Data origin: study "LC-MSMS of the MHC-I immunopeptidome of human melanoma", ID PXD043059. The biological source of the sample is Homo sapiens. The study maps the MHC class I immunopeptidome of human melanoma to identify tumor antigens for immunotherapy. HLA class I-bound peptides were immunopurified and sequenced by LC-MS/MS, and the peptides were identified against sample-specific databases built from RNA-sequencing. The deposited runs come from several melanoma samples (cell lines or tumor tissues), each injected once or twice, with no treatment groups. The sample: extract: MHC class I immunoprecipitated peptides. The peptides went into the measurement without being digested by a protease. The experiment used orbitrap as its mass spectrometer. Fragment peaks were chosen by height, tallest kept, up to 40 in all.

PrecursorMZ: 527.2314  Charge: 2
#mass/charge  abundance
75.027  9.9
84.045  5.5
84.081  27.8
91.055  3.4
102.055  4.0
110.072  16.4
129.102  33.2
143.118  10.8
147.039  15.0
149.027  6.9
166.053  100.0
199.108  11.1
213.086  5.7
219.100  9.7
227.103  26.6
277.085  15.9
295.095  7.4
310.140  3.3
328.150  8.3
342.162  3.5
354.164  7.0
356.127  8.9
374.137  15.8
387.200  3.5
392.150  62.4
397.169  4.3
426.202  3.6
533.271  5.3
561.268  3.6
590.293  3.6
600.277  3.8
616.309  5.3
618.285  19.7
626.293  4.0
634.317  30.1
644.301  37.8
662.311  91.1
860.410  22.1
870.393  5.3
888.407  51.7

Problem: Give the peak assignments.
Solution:
imm E-H2O 84.045
a(1) 102.055
y(1) 166.053
internal-TP 199.108
b(2)-H2O 213.086
internal-PE 227.103
y(2)-H2O 277.085
y(2) 295.095
y(3)-CH4SO 328.150
y(3)-H2O 374.137
b(3) 387.200
y(3) 392.150
a(5) 533.271
b(5) 561.268
a(6) 634.317
b(6)-H2O 644.301
b(6) 662.311
a(8) 860.410
b(8)-H2O 870.393
b(8) 888.407

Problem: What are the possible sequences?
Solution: ETRSSTPEM(+15.99)
Certainty: 99%